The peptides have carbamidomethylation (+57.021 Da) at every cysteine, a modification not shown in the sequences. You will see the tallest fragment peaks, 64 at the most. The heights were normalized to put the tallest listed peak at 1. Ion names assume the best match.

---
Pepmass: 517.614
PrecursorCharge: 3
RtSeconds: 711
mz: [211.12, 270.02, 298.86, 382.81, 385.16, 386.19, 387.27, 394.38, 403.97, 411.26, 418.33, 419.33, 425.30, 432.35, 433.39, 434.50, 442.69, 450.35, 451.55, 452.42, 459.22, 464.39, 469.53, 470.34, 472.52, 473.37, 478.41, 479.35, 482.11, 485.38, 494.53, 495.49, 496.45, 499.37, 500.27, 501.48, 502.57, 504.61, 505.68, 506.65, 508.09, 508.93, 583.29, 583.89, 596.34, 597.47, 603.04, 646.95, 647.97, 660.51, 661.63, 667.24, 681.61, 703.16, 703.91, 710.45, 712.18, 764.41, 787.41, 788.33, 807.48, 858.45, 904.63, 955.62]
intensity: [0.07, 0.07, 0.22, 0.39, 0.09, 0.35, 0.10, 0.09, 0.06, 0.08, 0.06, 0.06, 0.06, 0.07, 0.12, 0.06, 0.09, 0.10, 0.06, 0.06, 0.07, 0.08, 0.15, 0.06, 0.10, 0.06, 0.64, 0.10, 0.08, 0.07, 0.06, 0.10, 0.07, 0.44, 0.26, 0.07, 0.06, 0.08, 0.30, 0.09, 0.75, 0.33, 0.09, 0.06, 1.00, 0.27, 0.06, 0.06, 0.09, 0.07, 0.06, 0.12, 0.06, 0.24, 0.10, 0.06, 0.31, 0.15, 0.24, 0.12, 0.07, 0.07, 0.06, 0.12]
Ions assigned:
- 386.19: y3 +PNR
- 499.37: y4 +I
- 596.34: y5 +P
- 298.86: y5++
- 667.24: y6 +A
- 764.41: y7 +P
- 382.81: y7++
- 418.33: y8++ +A
- 647.97: y12++
- 712.18: y13++ +Q
- 787.41: b7
- 394.38: b7++
- 442.69: b8++ +P
- 478.41: b9++ +A
- 385.16: b7-H2O++
- 583.29: b11++ or b5-H2O
- 387.27: y3 iso1
- 597.47: y5 iso1
- 788.33: b7 iso1
Best match: KQSKEDAPAPIPNR (99%)
Monoisotopic mass: 1549.8213 Da
Bond coverage: 8 of 13
Taxon: Bacillus subtilis
Neutral mass: 1549.820 Da
Order taken from the database: S3-D6, P12-R14

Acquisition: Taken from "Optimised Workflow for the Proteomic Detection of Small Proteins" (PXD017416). Organism of origin: Bacillus subtilis subsp. subtilis str. 168. Conditions of this sample: strain: 168 trp+; material: cells (intracellular proteins); extract: Arg-C digest; method: LTQ Orbitrap Elite, CID. The technique used to fragment the peptides was CID. Expect fragment mass errors of up to 0.5 m/z.